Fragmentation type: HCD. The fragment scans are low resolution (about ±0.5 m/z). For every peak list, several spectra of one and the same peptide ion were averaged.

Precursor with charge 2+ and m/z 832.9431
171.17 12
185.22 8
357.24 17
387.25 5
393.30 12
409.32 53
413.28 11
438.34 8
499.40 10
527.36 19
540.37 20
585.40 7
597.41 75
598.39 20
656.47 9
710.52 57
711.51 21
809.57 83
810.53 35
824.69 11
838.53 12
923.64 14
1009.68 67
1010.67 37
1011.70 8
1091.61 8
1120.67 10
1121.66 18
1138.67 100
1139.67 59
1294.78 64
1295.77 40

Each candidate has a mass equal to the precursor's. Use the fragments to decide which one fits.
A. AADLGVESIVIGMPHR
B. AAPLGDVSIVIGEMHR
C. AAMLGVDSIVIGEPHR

AADLGVESIVIGMPHR, listed as A.

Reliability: almost certain
Explained peaks:
y3	409.32
a6	499.40
b6	527.36
y4	540.37
y5	597.41
y5 M+1	598.39
b7	656.47
y6	710.52
y6 M+1	711.51
y7	809.57
y7 M+1	810.53
b9-H2O	838.53
y9	1009.68
y9 M+1	1010.67
y10-H2O	1120.67
y10-NH3	1121.66
y10	1138.67
y10 M+1	1139.67
y12	1294.78
y12 M+1	1295.77